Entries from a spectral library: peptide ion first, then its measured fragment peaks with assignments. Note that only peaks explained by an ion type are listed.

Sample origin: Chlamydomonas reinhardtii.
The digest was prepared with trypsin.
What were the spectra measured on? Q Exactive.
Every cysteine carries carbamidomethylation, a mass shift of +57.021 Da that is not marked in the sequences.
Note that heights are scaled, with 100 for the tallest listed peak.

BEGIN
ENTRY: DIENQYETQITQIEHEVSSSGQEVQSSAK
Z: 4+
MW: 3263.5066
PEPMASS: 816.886
m/z | Relative | assignment
:-: | :-: | :-:
251.637 | 15 | y5-18(2+)
357.175 | 17 | int. IEN
360.153 | 14 | int. SSGQ
392.219 | 17 | y4
438.728 | 10 | y8(2+)
458.721 | 11 | y9-17(2+)
472.202 | 18 | b4
520.270 | 55 | y5
600.264 | 38 | b5
619.344 | 84 | y6
730.387 | 11 | y7-18
748.386 | 100 | y7
763.322 | 29 | b6
780.377 | 12 | y15(2+)
859.424 | 12 | y8-17
876.447 | 10 | y8
892.372 | 16 | b7
986.440 | 29 | b16(2+)
993.414 | 27 | b8
1070.995 | 11 | b18-17(2+)
1079.506 | 13 | b18(2+)
1114.020 | 20 | b19-18(2+)
1194.581 | 11 | y12
1323.592 | 10 | b23(2+)
1929.921 | 39 | y18
2013.930 | 58 | y19-17
2030.964 | 82 | y19
2144.051 | 59 | y20
END
Certainty: confident